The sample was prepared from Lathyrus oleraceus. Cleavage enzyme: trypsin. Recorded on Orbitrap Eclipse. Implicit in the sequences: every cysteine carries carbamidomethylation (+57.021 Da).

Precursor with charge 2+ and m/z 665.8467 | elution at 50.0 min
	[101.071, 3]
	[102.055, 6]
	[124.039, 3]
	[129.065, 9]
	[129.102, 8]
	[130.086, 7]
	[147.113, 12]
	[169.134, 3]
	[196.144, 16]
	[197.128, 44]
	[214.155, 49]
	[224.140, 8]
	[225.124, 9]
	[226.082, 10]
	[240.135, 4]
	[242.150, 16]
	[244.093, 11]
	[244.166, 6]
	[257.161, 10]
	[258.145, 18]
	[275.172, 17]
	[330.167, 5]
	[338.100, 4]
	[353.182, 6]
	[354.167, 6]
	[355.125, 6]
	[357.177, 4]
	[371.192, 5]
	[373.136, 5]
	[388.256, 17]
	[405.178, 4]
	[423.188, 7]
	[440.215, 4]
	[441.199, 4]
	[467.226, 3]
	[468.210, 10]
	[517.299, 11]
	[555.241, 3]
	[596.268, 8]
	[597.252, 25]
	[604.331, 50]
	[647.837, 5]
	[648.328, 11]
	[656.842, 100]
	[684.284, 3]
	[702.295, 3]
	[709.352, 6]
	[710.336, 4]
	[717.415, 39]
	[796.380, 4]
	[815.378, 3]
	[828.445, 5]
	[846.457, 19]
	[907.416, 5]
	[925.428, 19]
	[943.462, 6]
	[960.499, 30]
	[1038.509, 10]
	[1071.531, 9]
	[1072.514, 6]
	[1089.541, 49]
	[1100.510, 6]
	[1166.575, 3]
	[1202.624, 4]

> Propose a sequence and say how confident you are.
QIENELSEIQK (confident)

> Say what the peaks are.
656.842,prec-H2O++
604.331,y5+
1089.541,y9+
214.155,a2+
717.415,y6+
960.499,y8+
597.252,b5-NH3+
925.428,b8-H2O+
846.457,y7+
258.145,y2-NH3+
275.172,y2+
388.256,y3+
242.150,b2+
147.113,y1+
244.093,EN internal
517.299,y4+
468.210,b4-NH3+
226.082,EN-H2O internal
1038.509,b9-H2O+
257.161,y2-H2O+
225.124,b2-NH3+
1071.531,y9-H2O+
224.140,b2-H2O+
129.102,y1-H2O+
596.268,b5-H2O+
130.086,y1-NH3+
709.352,b6-H2O+
355.125,ENE-H2O internal
102.055,imm. E
353.182,b3-H2O+
1072.514,y9-NH3+
354.167,b3-NH3+
828.445,y7-H2O+
373.136,ENE internal
371.192,b3+
330.167,ELS internal
796.380,b7-H2O+
1202.624,y10+
710.336,b6-NH3+
357.177,IEN internal
1166.575,b10-H2O+
467.226,b4-H2O+
101.071,a1+

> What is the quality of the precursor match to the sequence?
The calculated value is m/z 665.8461, and the resulting error is +0.9 ppm.

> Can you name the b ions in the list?
b2 and b3.

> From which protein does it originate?
Protein TIC 214 (ycf1, A0A0F6NG81, Pisum sativum), residues 968 to 978.

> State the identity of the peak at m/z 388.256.
m/z 388.256 corresponds to y3+, i.e. the last 3 residues (IQK), charge 1+.